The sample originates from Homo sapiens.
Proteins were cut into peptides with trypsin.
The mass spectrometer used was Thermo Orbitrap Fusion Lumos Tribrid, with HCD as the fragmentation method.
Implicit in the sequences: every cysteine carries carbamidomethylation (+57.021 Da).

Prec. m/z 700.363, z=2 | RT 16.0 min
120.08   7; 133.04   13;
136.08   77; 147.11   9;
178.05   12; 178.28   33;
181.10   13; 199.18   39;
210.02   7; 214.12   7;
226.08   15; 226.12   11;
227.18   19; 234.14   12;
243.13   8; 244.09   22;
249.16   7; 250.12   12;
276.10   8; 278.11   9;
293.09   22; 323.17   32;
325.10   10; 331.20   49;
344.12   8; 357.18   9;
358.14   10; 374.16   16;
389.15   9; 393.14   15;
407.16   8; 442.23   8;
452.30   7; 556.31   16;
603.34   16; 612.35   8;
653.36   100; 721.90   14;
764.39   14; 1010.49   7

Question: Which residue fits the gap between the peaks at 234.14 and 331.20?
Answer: A residue mass of 97.05, that of proline (P), matches the observed gap of 97.06.

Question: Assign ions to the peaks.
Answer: 147.11 y1, 234.14 y2, 331.20 y3, 556.31 y5, 653.36 y6, 1010.49 y9, 227.18 b2, 442.23 y4-NH3, 764.39 y7-NH3, 199.18 a2, 226.12 int(QP), 244.09 int(DQ), 250.12 int(YN-CO), 278.11 int(YN), 323.17 int(QPP), 358.14 int(NDQ), 393.14 int(YND), 136.08 imm. Y

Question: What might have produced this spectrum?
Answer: LLYNDQPPQPSK
Certainty: 0.99

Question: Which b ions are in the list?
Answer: b2.

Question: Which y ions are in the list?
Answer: y1, y2, y3, y5, y6 and y9.